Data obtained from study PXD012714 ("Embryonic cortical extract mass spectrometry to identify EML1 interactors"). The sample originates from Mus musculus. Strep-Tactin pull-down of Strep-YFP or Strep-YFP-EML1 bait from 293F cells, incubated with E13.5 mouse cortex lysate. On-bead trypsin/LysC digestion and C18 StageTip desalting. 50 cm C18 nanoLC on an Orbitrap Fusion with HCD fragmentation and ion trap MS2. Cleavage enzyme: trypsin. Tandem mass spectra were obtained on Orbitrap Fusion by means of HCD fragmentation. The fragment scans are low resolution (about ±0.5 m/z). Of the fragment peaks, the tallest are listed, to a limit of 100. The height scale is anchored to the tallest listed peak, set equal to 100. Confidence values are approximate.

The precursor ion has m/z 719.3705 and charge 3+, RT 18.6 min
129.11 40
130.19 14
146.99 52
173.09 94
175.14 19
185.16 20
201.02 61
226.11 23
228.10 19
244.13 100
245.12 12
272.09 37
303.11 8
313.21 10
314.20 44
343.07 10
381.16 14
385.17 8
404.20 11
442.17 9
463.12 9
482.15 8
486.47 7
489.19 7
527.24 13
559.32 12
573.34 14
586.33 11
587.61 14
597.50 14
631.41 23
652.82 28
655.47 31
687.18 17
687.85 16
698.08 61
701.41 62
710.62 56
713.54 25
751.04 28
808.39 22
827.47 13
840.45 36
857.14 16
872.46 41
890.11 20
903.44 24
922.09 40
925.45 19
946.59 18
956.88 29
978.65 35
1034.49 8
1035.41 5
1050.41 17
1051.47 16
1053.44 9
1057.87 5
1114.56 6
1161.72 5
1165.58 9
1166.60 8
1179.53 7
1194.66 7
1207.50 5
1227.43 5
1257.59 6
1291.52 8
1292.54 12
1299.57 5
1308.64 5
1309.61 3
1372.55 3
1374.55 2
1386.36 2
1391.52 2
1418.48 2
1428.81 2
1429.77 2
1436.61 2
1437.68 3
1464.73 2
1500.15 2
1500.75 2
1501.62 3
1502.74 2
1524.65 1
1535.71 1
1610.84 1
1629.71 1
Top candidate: SILVKDTQAM(ox)KEMHFHPK [near certain]
Theoretical neutral mass: 2155.0918 Da
Mass error: -1.0 ppm
Explained intensity: 47%
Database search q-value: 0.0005
Precursor neutral mass: 2155.090 Da
Peak assignments:
y1 146.99
y2 244.13
y3 381.16
y7 925.45
y7^2 463.12
y8 1053.44
y8^2 527.24
y12 1500.75
y12^2 751.04
y13^2 808.39
y14^2 872.46
y15^2 922.09
y16^2 978.65
y16^3 652.82
b2 201.02
b3 314.20
b16^2 956.88
y1-H2O 129.11
y2-H2O 226.11
a2 173.09
a4 385.17
prec-H2O^3 713.54